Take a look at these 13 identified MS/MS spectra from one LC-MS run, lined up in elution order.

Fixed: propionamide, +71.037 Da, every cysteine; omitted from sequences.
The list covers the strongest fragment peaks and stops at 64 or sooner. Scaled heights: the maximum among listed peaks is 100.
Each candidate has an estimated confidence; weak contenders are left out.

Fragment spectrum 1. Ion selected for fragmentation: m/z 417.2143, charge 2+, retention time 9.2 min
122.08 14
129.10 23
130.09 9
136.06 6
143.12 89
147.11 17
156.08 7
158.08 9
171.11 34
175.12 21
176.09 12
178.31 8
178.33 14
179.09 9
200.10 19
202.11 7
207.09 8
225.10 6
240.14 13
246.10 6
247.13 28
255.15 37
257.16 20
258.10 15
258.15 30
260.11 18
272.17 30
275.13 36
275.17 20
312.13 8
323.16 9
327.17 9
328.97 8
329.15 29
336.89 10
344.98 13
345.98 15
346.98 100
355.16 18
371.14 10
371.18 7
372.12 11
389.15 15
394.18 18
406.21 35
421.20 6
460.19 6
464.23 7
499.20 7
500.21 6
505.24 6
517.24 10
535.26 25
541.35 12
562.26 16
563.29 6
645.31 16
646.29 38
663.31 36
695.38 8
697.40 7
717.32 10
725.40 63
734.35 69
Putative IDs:
* VAQEMQK: secure, 99%
PTMs: none
Monoisotopic mass: 832.4113 Da
Backbone bonds with an ion: 6 of 6
Measured neutral mass: 832.414 Da
Stretches of unproven order: none
Fragment ions: 129.10 y1-H2O; 130.09 y1-NH3; 143.12 a2; 147.11 y1; 171.11 b2; 257.16 y2-H2O; 258.15 y2-NH3; 275.17 y2; 323.16 y5-H2O++; 329.15 int AQE; 371.14 int QEM-H2O; 389.15 int QEM; 406.21 y3; 517.24 y4-H2O; 535.26 y4; 645.31 y5-H2O; 646.29 y5-NH3; 663.31 y5; 717.32 y6-NH3; 734.35 y6

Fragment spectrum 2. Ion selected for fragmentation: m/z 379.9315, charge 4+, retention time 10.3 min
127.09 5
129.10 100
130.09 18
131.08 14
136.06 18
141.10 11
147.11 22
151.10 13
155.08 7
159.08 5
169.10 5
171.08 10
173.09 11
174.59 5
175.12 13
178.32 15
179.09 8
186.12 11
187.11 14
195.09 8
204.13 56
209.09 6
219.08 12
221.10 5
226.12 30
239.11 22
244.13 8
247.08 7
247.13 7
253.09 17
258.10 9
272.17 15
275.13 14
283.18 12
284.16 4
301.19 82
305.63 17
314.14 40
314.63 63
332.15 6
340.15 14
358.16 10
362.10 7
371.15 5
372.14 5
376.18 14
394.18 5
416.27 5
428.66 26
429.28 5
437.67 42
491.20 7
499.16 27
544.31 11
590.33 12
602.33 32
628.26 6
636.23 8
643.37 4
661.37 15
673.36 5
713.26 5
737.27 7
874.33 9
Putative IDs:
* HTHHDMDVDKPGK: secure, 99%
PTMs: none
Monoisotopic mass: 1515.6889 Da
Backbone bonds with an ion: 9 of 12
Measured neutral mass: 1515.697 Da
Stretches of unproven order: H1-T2, H4-D5, M6-D7
Fragment ions: 127.09 int PG-CO; 129.10 y1-H2O; 130.09 y1-NH3; 147.11 y1; 151.10 y3++; 155.08 int PG; 186.12 y2-H2O; 187.11 y2-NH3; 204.13 y2; 219.08 int DM-CO; 221.10 b2-H2O; 239.11 b2; 244.13 int DK; 247.08 int DM; 247.13 int HH-CO; 253.09 int HD; 275.13 int HH; 283.18 y3-H2O; 284.16 y3-NH3; 301.19 y3; 305.63 b5-H2O++; 314.63 b5++; 358.16 b3-H2O; 362.10 int DMD; 371.15 b6-H2O++; 376.18 b3; 428.66 b7-H2O++; 429.28 y4; 437.67 b7++; 491.20 int THHD; 499.16 int HDMD; 544.31 y5; 628.26 b5; 874.33 b7

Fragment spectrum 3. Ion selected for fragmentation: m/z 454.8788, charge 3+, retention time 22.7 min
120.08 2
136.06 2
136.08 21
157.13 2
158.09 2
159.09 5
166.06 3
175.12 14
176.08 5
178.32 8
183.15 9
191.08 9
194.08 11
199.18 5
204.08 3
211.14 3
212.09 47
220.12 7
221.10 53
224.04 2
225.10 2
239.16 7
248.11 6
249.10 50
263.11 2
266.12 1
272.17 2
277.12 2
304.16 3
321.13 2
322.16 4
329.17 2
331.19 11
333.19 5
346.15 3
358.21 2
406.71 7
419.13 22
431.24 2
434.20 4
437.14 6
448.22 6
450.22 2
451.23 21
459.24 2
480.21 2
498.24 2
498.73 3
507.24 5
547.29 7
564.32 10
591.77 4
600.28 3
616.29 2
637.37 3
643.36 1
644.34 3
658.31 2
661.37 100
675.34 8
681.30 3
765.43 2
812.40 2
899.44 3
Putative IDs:
* YWNSHQVDSAR: secure, 99%
PTMs: none
Monoisotopic mass: 1361.6113 Da
Backbone bonds with an ion: 9 of 10
Measured neutral mass: 1361.615 Da
Stretches of unproven order: S9-A10
Fragment ions: 136.08 immonium Y; 158.09 y1-NH3; 159.09 immonium W; 175.12 y1; 322.16 a2; 329.17 y6-H2O++; 333.19 y3; 406.71 y7++; 448.22 y4; 450.22 y8++; 498.24 y9-H2O++; 498.73 y9-NH3++; 507.24 y9++; 547.29 y5; 591.77 y10-NH3++; 600.28 y10++; 658.31 y6-NH3; 675.34 y6; 812.40 y7; 899.44 y8

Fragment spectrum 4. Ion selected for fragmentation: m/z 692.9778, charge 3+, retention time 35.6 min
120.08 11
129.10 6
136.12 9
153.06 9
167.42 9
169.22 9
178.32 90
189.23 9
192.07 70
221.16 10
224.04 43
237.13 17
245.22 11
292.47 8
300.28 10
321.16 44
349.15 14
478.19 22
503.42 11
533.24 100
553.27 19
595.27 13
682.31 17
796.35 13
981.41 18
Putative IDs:
* HVANMENANSTEFVPDCK: probable, 90%
PTMs: only the fixed ones
Monoisotopic mass: 2075.9041 Da
Backbone bonds with an ion: 7 of 17
Measured neutral mass: 2075.912 Da
Stretches of unproven order: H1-V2, A3-M5, A8-N9, S10-V14, P15-D16, C17-K18
Fragment ions: 120.08 immonium F; 129.10 y1-H2O; 237.13 b2; 321.16 y2; 533.24 y4; 553.27 b5; 682.31 b6; 796.35 b7; 981.41 b9

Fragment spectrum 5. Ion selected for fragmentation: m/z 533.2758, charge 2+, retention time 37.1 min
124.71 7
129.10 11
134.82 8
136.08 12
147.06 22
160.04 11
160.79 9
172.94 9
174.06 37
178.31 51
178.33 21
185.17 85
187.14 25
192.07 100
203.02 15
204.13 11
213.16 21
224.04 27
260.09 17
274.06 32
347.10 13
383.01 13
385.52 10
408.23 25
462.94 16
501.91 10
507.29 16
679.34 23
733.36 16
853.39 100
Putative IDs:
* LVCGDVGFGK: secure, 99%
PTMs: only the fixed ones
Monoisotopic mass: 1064.5325 Da
Backbone bonds with an ion: 5 of 9
Measured neutral mass: 1064.537 Da
Stretches of unproven order: L1-V2, G4-D5, G7-F8, G9-K10
Fragment ions: 129.10 y1-H2O; 185.17 a2; 204.13 y2; 213.16 b2; 408.23 y4; 507.29 y5; 679.34 y7; 853.39 y8

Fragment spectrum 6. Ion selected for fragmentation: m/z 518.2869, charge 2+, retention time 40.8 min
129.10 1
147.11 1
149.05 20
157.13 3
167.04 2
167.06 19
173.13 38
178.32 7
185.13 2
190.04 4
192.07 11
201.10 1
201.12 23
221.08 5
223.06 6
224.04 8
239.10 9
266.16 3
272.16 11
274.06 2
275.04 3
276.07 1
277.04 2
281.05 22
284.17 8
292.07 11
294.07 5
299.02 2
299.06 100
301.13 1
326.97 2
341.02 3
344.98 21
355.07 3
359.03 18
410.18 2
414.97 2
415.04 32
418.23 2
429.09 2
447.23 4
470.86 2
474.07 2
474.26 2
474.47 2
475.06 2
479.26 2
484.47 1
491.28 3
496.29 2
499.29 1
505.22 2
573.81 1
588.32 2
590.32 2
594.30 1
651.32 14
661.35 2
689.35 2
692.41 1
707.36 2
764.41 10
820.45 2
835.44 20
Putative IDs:
* SLALGFYHK: secure, 99%
PTMs: none
Monoisotopic mass: 1034.5549 Da
Backbone bonds with an ion: 7 of 8
Measured neutral mass: 1034.559 Da
Stretches of unproven order: S1-L2
Fragment ions: 129.10 y1-H2O; 147.11 y1; 173.13 a2; 201.12 b2; 266.16 y2-H2O; 272.16 b3; 284.17 y2; 418.23 y7++; 447.23 y3; 505.22 int GFYH; 594.30 y4; 651.32 y5; 764.41 y6; 835.44 y7

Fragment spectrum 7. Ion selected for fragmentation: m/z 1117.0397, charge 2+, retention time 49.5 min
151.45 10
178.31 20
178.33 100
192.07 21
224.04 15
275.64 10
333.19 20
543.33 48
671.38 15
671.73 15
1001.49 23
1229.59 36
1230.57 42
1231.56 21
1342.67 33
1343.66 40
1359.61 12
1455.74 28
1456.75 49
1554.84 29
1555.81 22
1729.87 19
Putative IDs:
* FDGNACVLLNNNSEQPIGTR: probable, 90%
PTMs: only the fixed ones
Monoisotopic mass: 2232.0593 Da
Backbone bonds with an ion: 8 of 19
Measured neutral mass: 2232.065 Da
Stretches of unproven order: F1-C6, N12-E14, P16-I17, G18-R20
Fragment ions: 333.19 y3; 543.33 y5; 671.38 y6; 1001.49 y9; 1229.59 y11; 1342.67 y12; 1455.74 y13; 1456.75 y13 iso1; 1554.84 y14

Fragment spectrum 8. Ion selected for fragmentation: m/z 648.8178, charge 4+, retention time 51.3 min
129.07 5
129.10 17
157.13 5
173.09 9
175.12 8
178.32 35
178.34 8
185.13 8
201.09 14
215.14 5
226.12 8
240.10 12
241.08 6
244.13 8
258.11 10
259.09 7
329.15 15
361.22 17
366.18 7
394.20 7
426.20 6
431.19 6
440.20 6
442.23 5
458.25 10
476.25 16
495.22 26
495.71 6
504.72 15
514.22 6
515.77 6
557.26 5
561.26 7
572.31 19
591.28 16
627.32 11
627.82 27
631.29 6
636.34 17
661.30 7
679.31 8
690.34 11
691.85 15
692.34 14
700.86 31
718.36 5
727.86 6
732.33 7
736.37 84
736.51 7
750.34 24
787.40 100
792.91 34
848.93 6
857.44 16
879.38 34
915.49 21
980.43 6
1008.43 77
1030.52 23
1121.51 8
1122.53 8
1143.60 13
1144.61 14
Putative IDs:
* LDHEPSAEEIAEQLDKPVDDVSR: secure, 99%
PTMs: none
Monoisotopic mass: 2591.2351 Da
Backbone bonds with an ion: 18 of 22
Measured neutral mass: 2591.242 Da
Stretches of unproven order: L1-H3, P5-S6, V21-S22
Fragment ions: 157.13 int IA-CO; 173.09 int AE-CO; 175.12 y1; 185.13 int IA; 201.09 int AE; 240.10 int EQ-H2O; 241.08 int EE-H2O; 244.13 int DK; 258.11 int EQ; 259.09 int EE; 329.15 int AEQ; 361.22 y3; 366.18 b3; 394.20 y7++; 431.19 b8-H2O++; 440.20 b8++; 442.23 int IAEQ; 458.25 y8++; 476.25 y4; 495.22 b4; 495.71 b9-H2O++; 504.72 b9++; 514.22 int PSAEE; 515.77 y9++; 561.26 b10++; 572.31 y10++; 591.28 y5; 627.32 y11-H2O++; 627.82 y11-NH3++; 636.34 y11++; 661.30 b12++; 679.31 b6; 690.34 y6; 691.85 y12-H2O++; 692.34 y12-NH3++; 700.86 y12++; 727.86 y13-NH3++; 732.33 b7-H2O; 736.37 y13++; 750.34 b7; 787.40 y7; 792.91 y14++; 848.93 y15-NH3++; 857.44 y15++; 879.38 b8; 915.49 y8; 980.43 a9; 1008.43 b9; 1030.52 y9; 1121.51 b10; 1143.60 y10; 1144.61 y10 iso1

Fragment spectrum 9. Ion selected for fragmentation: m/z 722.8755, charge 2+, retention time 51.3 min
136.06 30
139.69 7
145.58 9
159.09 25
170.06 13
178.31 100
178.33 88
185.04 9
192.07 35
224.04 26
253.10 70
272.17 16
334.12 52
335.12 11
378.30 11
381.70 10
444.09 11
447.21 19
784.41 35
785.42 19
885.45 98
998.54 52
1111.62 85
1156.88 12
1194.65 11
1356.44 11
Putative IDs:
* WM(+15.99)LITGNNLNPR: probable, 90%
PTMs: oxidation on M2
Monoisotopic mass: 1443.7293 Da
Backbone bonds with an ion: 5 of 11
Measured neutral mass: 1443.736 Da
Stretches of unproven order: W1-M2, G6-N10, P11-R12
Fragment ions: 159.09 immonium W; 272.17 y2; 334.12 b2; 447.21 b3; 784.41 y7; 885.45 y8; 998.54 y9; 1111.62 y10

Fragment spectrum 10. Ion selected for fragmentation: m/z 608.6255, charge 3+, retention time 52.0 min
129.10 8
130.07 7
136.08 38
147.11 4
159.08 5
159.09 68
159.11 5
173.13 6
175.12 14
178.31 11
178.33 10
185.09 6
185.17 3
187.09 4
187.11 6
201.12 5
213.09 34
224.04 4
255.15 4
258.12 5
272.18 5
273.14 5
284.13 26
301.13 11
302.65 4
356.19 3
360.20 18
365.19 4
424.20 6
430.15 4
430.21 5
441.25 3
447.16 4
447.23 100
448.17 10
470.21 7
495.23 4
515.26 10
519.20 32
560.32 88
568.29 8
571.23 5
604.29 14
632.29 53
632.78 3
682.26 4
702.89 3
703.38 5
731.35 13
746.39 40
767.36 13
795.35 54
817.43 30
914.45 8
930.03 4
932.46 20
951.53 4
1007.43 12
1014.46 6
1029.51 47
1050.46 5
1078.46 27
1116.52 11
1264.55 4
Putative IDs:
* HYM(+15.99)ALYPDAWLSGQR: secure, 99%
PTMs: oxidation on M3
Monoisotopic mass: 1822.8461 Da
Backbone bonds with an ion: 12 of 14
Measured neutral mass: 1822.855 Da
Stretches of unproven order: H1-Y2, G13-Q14
Fragment ions: 136.08 immonium Y; 159.09 immonium W; 173.13 int LS-CO; 175.12 y1; 185.09 int PD-CO; 201.12 int LS; 213.09 int PD; 258.12 int AW; 273.14 a2; 284.13 int PDA; 301.13 b2; 360.20 y3; 365.19 y6-NH3++; 430.15 b3-H2O; 447.23 y4; 448.17 b3; 470.21 int PDAW; 495.23 int YM(+15.99)AL; 515.26 y9++; 519.20 b4; 560.32 y5; 568.29 b5-CH4SO; 604.29 a5; 632.29 b5; 632.78 b10++; 731.35 b6-CH4SO; 746.39 y6; 767.36 a6; 795.35 b6; 817.43 y7; 914.45 y8-H2O; 932.46 y8; 1007.43 b8; 1014.46 b9-CH4SO; 1029.51 y9; 1078.46 b9; 1264.55 b10

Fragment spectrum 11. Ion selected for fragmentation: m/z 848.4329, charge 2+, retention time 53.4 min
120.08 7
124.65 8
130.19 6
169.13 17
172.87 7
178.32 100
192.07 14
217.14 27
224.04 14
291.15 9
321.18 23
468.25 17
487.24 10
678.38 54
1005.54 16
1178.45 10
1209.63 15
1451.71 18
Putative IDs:
* LMGGGAGFAQQPLFSSK: probable, 90%
PTMs: none
Monoisotopic mass: 1694.8450 Da
Backbone bonds with an ion: 5 of 16
Measured neutral mass: 1694.851 Da
Stretches of unproven order: L1-A6, G7-F8, A9-Q11, P12-L13, S15-K17
Fragment ions: 120.08 immonium F; 217.14 a2; 321.18 y3; 468.25 y4; 678.38 y6; 1005.54 y9; 1209.63 y11

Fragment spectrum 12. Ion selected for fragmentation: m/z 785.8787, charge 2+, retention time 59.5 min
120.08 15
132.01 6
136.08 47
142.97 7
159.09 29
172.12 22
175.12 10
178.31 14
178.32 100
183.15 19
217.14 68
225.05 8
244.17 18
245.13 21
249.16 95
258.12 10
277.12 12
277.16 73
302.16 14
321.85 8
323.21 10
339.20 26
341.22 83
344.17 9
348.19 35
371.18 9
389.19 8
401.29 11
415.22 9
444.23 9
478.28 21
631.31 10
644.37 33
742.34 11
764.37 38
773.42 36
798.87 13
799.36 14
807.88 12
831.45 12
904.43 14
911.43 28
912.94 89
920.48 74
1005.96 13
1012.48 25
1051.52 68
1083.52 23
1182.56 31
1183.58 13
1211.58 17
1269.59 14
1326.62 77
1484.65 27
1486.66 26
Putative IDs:
* MLGSMMFEGGEIIR: secure, 99%
PTMs: none
Monoisotopic mass: 1569.7353 Da
Backbone bonds with an ion: 9 of 13
Measured neutral mass: 1569.743 Da
Stretches of unproven order: M1-L2, G9-E11
Fragment ions: 120.08 immonium F; 175.12 y1; 217.14 a2; 245.13 b2; 302.16 b3; 371.18 b4-H2O; 389.19 b4; 401.29 y3; 644.37 y6; 773.42 y7; 920.48 y8; 1051.52 y9; 1182.56 y10; 1269.59 y11; 1326.62 y12

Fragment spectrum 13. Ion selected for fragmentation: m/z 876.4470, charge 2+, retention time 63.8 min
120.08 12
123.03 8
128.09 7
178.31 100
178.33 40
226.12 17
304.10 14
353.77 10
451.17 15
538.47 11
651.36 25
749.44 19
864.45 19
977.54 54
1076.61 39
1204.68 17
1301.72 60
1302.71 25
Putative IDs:
* FGMDPGAVLDNIIYAR: probable, 90%
PTMs: none
Monoisotopic mass: 1750.8712 Da
Backbone bonds with an ion: 6 of 15
Measured neutral mass: 1750.879 Da
Stretches of unproven order: F1-D4, G6-A7, N11-R16
Fragment ions: 120.08 immonium F; 226.12 int PGA; 304.10 int GMD; 451.17 b4; 651.36 y12++; 749.44 y6; 864.45 y7; 977.54 y8; 1076.61 y9; 1204.68 y11; 1301.72 y12

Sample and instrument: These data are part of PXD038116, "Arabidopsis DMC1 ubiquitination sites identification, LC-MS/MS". Sample details: organism: Arabidopsis thaliana; material: recombinant DMC1 protein purified from Escherichia coli; treatment: in vitro ubiquitination assay. Cleavage enzyme: trypsin. MS/MS acquired on Orbitrap Fusion Lumos.